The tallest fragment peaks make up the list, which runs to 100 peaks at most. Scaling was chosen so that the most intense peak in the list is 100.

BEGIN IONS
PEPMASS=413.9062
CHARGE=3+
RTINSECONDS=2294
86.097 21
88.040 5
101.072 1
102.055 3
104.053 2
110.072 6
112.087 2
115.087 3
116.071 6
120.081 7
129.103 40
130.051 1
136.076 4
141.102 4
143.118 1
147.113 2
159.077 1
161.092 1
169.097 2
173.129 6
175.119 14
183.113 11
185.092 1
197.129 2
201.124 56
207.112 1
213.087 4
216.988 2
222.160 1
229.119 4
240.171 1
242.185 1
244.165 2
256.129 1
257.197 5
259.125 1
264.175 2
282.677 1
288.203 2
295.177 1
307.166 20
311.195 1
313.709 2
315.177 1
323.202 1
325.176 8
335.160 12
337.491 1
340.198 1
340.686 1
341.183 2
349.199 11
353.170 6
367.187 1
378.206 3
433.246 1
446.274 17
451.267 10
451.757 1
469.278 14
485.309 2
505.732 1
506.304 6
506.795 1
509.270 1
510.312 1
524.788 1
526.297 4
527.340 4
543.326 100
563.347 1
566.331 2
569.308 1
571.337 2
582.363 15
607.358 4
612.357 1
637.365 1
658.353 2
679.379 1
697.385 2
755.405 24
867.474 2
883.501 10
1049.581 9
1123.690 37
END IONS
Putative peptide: DLKKPDPASLR, 99%
Modified residues: none
Chemical formula: C54H94N16O17
Error: -1.2 ppm
Bond coverage: 9 of 10
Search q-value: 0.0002
Species: Homo sapiens
Precursor neutral mass: 1238.697 Da
Order not shown by the fragments: D1-L2
Explained peaks:
175.12 y(1)
288.20 y(2)
446.27 y(4)
543.33 y(5)
658.35 y(6)
755.41 y(7)
378.21 y(7)++
883.50 y(8)
506.30 y(9)++
229.12 b(2)
485.31 b(4)
582.36 b(5)
697.39 b(6)
349.20 b(6)++
433.25 b(8)++
526.30 y(5)-NH3
282.68 b(5)-H2O++
679.38 b(6)-H2O
340.20 b(6)-H2O++
340.69 b(6)-NH3++
524.79 b(10)-NH3++
88.04 a(1)
201.12 a(2)
141.10 int(PA-CO)
159.08 int(AS)
169.10 int(PA)
185.09 int(PD-CO)
213.09 int(PD)
242.19 int(LK)
256.13 int(PAS)
257.20 int(KK)
341.18 int(KPD)
469.28 int(KKPD)
86.10 imm(L/I)
112.09 imm(R-NH3)

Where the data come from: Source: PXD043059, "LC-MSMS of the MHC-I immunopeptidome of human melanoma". Organism of origin: Homo sapiens. Experimental condition: extract: MHC class I immunoprecipitated peptides. The peptides were not produced by a protease digestion step. Instrument of acquisition: orbitrap.